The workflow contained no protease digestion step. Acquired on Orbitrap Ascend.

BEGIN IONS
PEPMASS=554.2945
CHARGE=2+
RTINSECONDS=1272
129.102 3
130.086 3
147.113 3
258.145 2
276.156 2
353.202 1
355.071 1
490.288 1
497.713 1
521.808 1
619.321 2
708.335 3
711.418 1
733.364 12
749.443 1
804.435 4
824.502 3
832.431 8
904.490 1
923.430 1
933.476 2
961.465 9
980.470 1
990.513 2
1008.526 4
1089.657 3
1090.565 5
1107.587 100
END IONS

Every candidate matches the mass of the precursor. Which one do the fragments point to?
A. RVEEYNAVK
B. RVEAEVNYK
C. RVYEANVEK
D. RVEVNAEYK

RVYEANVEK, labeled C.

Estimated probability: 0.99
Fragment ions: 129.102 y1-H2O, 130.086 y1-NH3, 147.113 y1, 258.145 y2-H2O, 276.156 y2, 619.321 b5, 733.364 b6, 804.435 a7, 832.431 b7, 933.476 y8-H2O, 1107.587 p